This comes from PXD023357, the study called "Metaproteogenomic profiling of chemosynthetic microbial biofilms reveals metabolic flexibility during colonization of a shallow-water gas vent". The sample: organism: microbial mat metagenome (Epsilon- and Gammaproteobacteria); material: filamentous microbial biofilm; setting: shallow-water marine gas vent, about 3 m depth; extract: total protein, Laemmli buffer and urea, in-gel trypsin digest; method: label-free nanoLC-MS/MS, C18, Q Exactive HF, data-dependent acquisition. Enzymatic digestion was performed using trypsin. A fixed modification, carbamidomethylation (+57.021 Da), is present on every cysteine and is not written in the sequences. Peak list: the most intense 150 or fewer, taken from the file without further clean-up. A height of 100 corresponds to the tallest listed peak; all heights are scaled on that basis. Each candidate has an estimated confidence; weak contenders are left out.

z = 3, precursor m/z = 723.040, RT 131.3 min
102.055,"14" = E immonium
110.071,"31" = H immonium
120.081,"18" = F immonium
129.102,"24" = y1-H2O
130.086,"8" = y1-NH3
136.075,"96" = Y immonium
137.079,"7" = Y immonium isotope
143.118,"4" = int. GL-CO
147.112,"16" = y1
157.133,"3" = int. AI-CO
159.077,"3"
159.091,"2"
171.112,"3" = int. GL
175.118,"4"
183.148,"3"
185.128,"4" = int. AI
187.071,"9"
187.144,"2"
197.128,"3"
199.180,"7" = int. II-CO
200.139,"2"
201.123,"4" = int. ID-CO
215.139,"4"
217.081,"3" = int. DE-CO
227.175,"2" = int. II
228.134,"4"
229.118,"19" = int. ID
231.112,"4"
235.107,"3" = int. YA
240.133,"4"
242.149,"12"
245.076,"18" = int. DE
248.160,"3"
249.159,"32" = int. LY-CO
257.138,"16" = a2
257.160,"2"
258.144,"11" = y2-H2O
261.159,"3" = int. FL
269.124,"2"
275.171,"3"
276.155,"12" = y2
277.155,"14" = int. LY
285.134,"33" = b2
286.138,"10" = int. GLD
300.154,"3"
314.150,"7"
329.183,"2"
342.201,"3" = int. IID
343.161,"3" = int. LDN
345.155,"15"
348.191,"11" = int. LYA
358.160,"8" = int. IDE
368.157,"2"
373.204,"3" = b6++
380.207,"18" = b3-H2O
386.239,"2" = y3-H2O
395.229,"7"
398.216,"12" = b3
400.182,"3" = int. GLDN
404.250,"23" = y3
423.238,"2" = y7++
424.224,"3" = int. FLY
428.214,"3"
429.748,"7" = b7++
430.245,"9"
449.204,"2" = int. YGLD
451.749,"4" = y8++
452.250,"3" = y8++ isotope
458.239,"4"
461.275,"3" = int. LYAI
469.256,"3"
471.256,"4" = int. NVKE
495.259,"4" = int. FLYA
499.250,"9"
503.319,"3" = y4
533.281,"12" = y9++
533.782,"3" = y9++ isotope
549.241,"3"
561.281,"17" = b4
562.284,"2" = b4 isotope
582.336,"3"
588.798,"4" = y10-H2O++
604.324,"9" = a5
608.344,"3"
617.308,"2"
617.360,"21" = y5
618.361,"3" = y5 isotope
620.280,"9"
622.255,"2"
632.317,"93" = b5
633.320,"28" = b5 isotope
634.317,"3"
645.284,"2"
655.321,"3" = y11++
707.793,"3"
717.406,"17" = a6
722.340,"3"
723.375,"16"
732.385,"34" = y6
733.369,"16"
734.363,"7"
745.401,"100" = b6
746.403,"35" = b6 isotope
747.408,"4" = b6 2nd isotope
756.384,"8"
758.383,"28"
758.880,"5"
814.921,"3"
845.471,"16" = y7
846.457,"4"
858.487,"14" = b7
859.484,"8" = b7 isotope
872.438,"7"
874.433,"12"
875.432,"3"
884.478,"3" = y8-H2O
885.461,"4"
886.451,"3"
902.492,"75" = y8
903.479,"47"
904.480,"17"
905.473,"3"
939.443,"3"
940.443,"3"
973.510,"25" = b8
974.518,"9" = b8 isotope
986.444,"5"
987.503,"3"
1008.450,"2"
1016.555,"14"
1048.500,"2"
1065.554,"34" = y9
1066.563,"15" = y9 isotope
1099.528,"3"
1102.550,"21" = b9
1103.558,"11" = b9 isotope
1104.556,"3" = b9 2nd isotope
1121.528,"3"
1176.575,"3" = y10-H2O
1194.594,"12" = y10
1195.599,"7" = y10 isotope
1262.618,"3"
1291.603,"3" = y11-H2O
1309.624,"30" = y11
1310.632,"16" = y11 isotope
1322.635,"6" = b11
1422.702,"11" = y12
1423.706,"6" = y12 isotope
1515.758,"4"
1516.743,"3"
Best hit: HFLYAIIDEYGLDNVKEK (confidence 99%)
Modified residues: none
Elemental formula: C101H151N23O30
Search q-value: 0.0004
Order not fixed by the main ion series: H1-F2
Looks chimeric with: GELQIGILAENMR/2 at m/z 722.39, with 175.118 y1 | 187.071 b2 | 300.154 b3 | 428.214 b4 | 549.241 y4 | 620.280 y5 | 733.369 y6 | 1016.555 y9